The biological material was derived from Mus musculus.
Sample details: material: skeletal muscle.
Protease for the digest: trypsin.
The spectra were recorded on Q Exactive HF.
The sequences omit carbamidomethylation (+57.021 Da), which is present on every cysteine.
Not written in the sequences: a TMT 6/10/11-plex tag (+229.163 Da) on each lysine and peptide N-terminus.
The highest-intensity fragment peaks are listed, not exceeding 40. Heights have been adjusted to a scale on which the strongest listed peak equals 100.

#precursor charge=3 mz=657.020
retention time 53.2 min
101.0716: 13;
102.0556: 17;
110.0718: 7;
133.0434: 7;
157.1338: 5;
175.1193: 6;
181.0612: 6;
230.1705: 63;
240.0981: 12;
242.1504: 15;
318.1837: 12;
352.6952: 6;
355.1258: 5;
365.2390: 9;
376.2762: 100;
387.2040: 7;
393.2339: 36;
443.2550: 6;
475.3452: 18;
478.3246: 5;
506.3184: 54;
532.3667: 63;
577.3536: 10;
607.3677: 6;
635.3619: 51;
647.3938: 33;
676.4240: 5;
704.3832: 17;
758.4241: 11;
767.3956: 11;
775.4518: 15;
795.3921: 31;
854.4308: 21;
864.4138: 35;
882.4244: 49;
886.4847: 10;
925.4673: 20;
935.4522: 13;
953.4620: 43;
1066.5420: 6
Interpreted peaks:
376.2762  y1 +K
475.3452  y2 +V
532.3667  y3 +G
647.3938  y4 +D
775.4518  y5 +Q
393.2339  b1 +Y
506.3184  b2 +L
635.3619  b3 +E
795.3921  b4 +C
882.4244  b5 +S
953.4620  b6 +A
1066.5420  b7 +L
758.4241  y5-NH3
886.4847  y6-NH3
443.2550  y6-H2O²⁺
864.4138  b5-H2O
935.4522  b6-H2O
365.2390  a1
478.3246  a2
607.3677  a3
767.3956  a4
854.4308  a5
925.4673  a6
242.1504  int(LQ)
101.0716  imm(Q)
102.0556  imm(E)
133.0434  imm(C(cam))
230.1705  cleaved tag
Proposed sequence: YLECSALQQDGVK, 99%
Intensity explained: 89%
Cleavages seen: 12 of 12
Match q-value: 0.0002
Taxon: Mus musculus
Precursor neutral mass: 1968.038 Da
Order not fixed by the main ion series: none